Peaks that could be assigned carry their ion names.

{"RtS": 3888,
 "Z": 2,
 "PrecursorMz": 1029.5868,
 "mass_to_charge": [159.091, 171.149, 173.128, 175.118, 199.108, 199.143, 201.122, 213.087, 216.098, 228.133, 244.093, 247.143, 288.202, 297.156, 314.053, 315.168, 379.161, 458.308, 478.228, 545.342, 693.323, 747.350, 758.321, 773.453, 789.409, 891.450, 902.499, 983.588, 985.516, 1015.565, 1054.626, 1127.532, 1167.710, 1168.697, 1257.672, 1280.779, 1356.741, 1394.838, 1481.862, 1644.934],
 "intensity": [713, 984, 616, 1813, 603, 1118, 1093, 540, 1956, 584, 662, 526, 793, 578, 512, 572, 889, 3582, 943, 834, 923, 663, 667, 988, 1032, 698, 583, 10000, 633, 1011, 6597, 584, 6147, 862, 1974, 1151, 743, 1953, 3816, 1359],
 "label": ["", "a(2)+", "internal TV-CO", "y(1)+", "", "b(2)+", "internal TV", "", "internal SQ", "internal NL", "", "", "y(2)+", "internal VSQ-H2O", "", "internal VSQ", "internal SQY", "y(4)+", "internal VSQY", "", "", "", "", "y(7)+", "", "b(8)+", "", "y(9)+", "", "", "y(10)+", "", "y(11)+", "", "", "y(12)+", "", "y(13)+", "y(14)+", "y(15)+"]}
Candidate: VVSQYSNLLAPITVDAVLR, 0.99
Precursor mass error: +3.4 ppm | Share of listed intensity explained: 77% | Bonds covered: 12 of 18 | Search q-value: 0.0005 | Observed mass: 2057.159 Da | Order not shown by the fragments: S3-Q4, P11-I12, T13-D15, A16-V17

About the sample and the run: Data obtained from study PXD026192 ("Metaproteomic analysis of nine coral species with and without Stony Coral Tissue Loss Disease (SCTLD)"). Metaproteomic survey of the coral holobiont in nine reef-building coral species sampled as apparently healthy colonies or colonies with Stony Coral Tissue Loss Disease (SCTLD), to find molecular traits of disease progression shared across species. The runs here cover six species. Sample details: organism: Meandrina meandrites; material: coral nubbin (tissue with skeleton). For digestion, trypsin was used. Acquisition instrument: Orbitrap Fusion Lumos.